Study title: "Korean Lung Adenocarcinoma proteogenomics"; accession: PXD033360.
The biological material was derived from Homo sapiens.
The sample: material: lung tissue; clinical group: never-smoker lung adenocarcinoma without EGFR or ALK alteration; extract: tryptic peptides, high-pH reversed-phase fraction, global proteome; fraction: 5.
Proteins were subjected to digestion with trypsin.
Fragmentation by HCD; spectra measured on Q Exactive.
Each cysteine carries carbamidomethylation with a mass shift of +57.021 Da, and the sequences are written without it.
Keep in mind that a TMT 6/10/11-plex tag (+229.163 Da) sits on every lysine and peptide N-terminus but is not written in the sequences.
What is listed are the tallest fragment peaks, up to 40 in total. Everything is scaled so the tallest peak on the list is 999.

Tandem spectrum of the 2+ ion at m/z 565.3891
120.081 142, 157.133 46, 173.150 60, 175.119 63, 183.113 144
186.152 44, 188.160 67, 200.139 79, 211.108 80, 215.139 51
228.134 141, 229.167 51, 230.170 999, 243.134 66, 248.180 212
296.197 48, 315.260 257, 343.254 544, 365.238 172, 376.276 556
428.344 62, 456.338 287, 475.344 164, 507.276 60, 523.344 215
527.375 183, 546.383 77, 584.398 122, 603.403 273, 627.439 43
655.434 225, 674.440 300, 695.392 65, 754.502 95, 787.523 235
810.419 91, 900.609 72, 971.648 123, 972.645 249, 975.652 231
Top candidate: LLAGAVK - 0.99
PTMs: only the fixed ones | Precursor mass error: +0.0 ppm | Intensity explained: 65% | Precursor neutral mass: 1128.764 Da
Annotation: 376.28 (y1); 475.34 (y2); 546.38 (y3); 603.40 (y4); 674.44 (y5); 787.52 (y6); 343.25 (b1); 456.34 (b2); 527.38 (b3); 584.40 (b4); 655.43 (b5); 754.50 (b6); 315.26 (a1); 428.34 (a2); 627.44 (a5); 228.13 (internal GAV); 230.17 (tag ion)